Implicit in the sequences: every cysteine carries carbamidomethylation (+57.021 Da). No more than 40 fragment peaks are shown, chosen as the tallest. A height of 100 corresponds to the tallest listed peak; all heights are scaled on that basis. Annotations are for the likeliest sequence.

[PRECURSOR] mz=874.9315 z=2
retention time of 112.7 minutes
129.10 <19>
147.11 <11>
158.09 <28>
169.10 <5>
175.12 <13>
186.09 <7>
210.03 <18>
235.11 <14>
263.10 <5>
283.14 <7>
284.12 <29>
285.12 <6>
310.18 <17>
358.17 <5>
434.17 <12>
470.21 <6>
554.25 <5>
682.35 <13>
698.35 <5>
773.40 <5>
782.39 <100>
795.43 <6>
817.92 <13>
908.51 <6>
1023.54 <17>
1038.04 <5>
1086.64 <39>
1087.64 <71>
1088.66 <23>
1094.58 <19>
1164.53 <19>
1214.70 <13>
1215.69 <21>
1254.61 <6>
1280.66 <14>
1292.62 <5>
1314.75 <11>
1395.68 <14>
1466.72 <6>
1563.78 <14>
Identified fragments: 147.11 y1, 310.18 y2, 554.25 y4, 682.35 y5, 795.43 y6, 908.51 y7, 1023.54 y8, 1094.58 y9, 1280.66 y10, 1395.68 y11, 698.35 y11^2+, 1466.72 y12, 1563.78 y13, 782.39 y13^2+, 817.92 y14^2+, 186.09 b2, 283.14 b3, 129.10 y1-H2O, 773.40 y13-H2O^2+, 158.09 a2, 169.10 AP internal, 284.12 PAD internal, 470.21 PADW internal
Leading candidate: NAPADWADLLKDEYK (very high)
Modifications: none; Formula: C79H117N19O26; Calculated monoisotopic mass: 1747.8417 Da; Backbone bonds with an ion: 13 of 14

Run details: The protein sample was treated with trypsin for digestion. Measurements were performed with Q Exactive as the instrument.